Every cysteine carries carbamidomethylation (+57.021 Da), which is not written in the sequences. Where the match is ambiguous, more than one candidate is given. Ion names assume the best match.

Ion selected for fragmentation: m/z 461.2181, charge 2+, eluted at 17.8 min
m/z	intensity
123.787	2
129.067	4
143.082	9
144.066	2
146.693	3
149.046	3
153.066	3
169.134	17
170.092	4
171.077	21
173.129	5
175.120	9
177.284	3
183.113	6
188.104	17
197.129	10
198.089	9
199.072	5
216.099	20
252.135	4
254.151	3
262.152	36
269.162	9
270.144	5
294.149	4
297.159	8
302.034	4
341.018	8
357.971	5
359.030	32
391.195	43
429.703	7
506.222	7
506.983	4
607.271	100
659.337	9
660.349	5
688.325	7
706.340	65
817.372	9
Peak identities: 175.120 y1, 188.104 a2, 198.089 b2-H2O, 199.072 b2-NH3, 216.099 b2, 262.152 y2, 297.159 b3-H2O, 391.195 y3, 506.222 y4, 607.271 y5, 688.325 y6-H2O, 706.340 y6
Possible sequences:
1. NTVTDESR - 99%
Modified residues: none; Formula: C35H60N12O17; Calculated monoisotopic mass: 920.4199 Da; Matched intensity: 62%; Protein: Intraflagellar transport protein 70A (IFT70A, Q86WT1); Protein positions: 644-651; Protein's organism: Homo sapiens; Precursor neutral mass: 920.422 Da; Order not fixed by the main ion series: N1-T2

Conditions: The biological material was derived from Homo sapiens. Digestion protease: trypsin. The fragments were produced by HCD.